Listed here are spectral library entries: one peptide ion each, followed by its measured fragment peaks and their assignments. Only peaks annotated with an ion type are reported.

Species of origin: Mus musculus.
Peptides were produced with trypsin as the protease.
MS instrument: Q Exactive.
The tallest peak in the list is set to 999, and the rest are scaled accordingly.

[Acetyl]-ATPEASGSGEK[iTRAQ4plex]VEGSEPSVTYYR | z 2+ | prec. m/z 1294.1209
112.087 | 50 [imm. R-NH3];
136.075 | 132 [imm. Y];
145.109 | 126 [whole tag];
175.119 | 414 [y1];
197.092 | 86 [b2-H2O];
199.108 | 265 [int(TP)];
227.102 | 707 [int(PE)];
294.145 | 160 [b3-H2O];
298.139 | 313 [int(PEA)];
321.156 | 212 [y2-NH3];
328.150 | 138 [int(TPE)];
338.182 | 112 [y2];
385.208 | 131 [int(PSVT)];
423.188 | 175 [b4-H2O];
501.248 | 129 [y3];
602.293 | 198 [y4];
829.928 | 78 [y13++];
830.433 | 107 [y13++ iso1];
868.417 | 87 [y7-NH3];
885.446 | 999 [y7];
994.979 | 101 [y17++];
1074.022 | 96 [y19++];
1158.543 | 407 [y10];
1287.586 | 264 [y11];
1386.651 | 221 [y12];
1658.840 | 80 [y13]
Chance of being right: 0.99

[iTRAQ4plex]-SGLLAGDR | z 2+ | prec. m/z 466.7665
112.087 | 83 [imm. R-NH3];
145.108 | 287 [whole tag];
157.108 | 33 [y1-H2O];
157.133 | 20 [int(LA-CO)];
158.092 | 255 [y1-NH3];
173.056 | 21 [int(GD)];
175.119 | 999 [y1];
185.129 | 32 [int(LA)];
204.146 | 123 [a1];
227.175 | 18 [int(LL)];
232.140 | 186 [b1];
244.092 | 35 [int(AGD)];
273.119 | 98 [y2-NH3];
284.197 | 66 [int(GLL)];
289.162 | 137 [b2];
290.146 | 31 [y2];
298.212 | 25 [int(LLA)];
330.140 | 195 [y3-NH3];
347.167 | 72 [y3];
355.234 | 27 [int(GLLA)];
357.175 | 27 [int(LAGD)];
374.252 | 401 [a3];
401.177 | 207 [y4-NH3];
402.247 | 538 [b3];
418.204 | 226 [y4];
457.763 | 44 [p-H2O++];
487.336 | 82 [a4];
514.261 | 66 [y5-NH3];
515.331 | 265 [b4];
531.288 | 269 [y5];
586.368 | 76 [b5];
643.389 | 39 [b6];
644.373 | 89 [y6];
684.370 | 19 [y7-NH3];
701.394 | 422 [y7];
758.415 | 106 [b7]
Chance of being right: 0.99

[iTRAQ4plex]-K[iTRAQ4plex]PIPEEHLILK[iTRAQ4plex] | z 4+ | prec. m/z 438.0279
102.055 | 29 [imm. E];
110.071 | 656 [imm. H];
145.108 | 222 [whole tag];
183.149 | 138 [int(PI-CO)];
199.108 | 59 [int(PE-CO)];
199.181 | 70 [int(LI-CO)];
209.157 | 41 [b1++];
211.144 | 27 [int(PI)];
223.156 | 34 [int(HL-CO)];
227.103 | 119 [int(PE)];
227.176 | 25 [int(LI)];
249.099 | 48 [int(EH-H2O)];
251.150 | 43 [int(HL)];
267.109 | 80 [int(EH)];
291.215 | 999 [y1];
314.225 | 194 [b3++];
356.145 | 167 [int(PEE)];
373.885 | 34 [b7+++];
380.193 | 28 [int(EHL)];
384.267 | 26 [y5++];
404.299 | 829 [y2];
417.306 | 86 [b1];
427.273 | 134 [b5++];
491.795 | 158 [b6++];
493.205 | 82 [int(PEEH)];
517.384 | 442 [y3];
560.325 | 34 [b7++];
561.837 | 50 [y8++];
599.450 | 53 [a3];
606.289 | 56 [int(PEEHL)];
627.444 | 181 [b3];
630.468 | 291 [y4];
719.374 | 25 [int(PEEHLI)];
767.528 | 31 [y5];
853.540 | 39 [b5];
982.583 | 54 [b6]
Chance of being right: 0.99

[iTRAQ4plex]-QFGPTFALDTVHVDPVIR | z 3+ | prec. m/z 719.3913
101.071 | 27 [imm. Q];
110.071 | 302 [imm. H];
120.081 | 247 [imm. F];
145.108 | 205 [whole tag];
155.081 | 41 [int(GP)];
158.092 | 42 [y1-NH3];
169.133 | 41 [int(PV-CO)];
173.128 | 28 [int(TV-CO)];
175.119 | 244 [y1];
197.128 | 56 [int(PV)];
201.123 | 32 [int(TV)];
209.140 | 71 [int(VH-CO)];
217.082 | 30 [int(DT)];
229.118 | 28 [int(LD)];
237.134 | 71 [int(VH)];
245.172 | 36 [a1];
271.176 | 51 [y2-NH3];
273.167 | 119 [b1];
288.203 | 31 [y2];
312.155 | 25 [int(VDP)];
338.183 | 28 [int(TVH)];
352.161 | 59 [int(HVD)];
418.242 | 100 [y7++];
420.234 | 40 [b2];
467.298 | 48 [y4-NH3];
477.258 | 94 [b3];
484.324 | 999 [y4];
599.352 | 96 [y5];
657.349 | 112 [b5-H2O];
675.358 | 113 [b5];
698.420 | 144 [y6];
721.363 | 74 [b12-NH3++];
794.431 | 56 [a6];
804.410 | 133 [b6-H2O];
822.422 | 164 [b6];
835.479 | 187 [y7];
876.438 | 40 [b7-NH3];
893.463 | 180 [b7];
934.550 | 43 [y8];
1006.557 | 37 [b8];
1035.593 | 55 [y9];
1121.577 | 52 [b9];
1150.624 | 68 [y10];
1204.607 | 34 [b10-H2O];
1263.707 | 35 [y11];
1334.740 | 27 [y12]
Chance of being right: 0.99